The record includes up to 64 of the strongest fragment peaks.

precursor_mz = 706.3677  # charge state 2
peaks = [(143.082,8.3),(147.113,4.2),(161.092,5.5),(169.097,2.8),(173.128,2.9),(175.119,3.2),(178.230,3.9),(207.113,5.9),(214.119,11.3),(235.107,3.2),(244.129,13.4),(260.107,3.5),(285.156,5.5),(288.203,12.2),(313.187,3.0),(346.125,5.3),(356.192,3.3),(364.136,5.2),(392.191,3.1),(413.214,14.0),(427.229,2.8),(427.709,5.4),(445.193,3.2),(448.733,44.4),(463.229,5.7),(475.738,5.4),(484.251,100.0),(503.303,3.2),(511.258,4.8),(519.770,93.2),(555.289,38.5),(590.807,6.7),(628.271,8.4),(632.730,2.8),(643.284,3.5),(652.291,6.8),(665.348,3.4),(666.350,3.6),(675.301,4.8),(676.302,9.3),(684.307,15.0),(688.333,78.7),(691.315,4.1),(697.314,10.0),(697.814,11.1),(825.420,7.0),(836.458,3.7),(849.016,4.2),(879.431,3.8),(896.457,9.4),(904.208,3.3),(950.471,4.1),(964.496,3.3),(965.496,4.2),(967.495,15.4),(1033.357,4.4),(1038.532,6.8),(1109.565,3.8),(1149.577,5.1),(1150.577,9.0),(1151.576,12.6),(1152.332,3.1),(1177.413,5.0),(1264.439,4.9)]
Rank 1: LAQQQANAAAAAAAAA, 0.90
Modified residues: none
Mass error: -0.5 ppm
Protein's organism: Mus musculus
Specificity: one end was not made by the enzyme
Matched peaks: 967.50 is b_10; 214.12 is y_3-H2O; 896.46 is b_9; 143.08 is y_2-H2O; 825.42 is b_8; 1038.53 is b_11; 161.09 is y_2; 285.16 is y_4-H2O; 950.47 is b_10-NH3; 1109.57 is b_12; 879.43 is b_9-NH3; 313.19 is b_3

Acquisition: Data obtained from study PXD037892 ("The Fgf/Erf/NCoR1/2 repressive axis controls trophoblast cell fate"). The specimen is from Mus musculus. Sample conditions: strain: TSGFP trophoblast stem cell line; material: trophoblast stem cells; genotype: Tbl1x-3xFlag overexpression; treatment: PD0325901; dose: 3 µM; extract: anti-FLAG co-immunoprecipitation of nuclear extract, on-bead digest; method: Orbitrap Fusion Lumos. Peptides were generated by digestion with trypsin. Fragmented using HCD.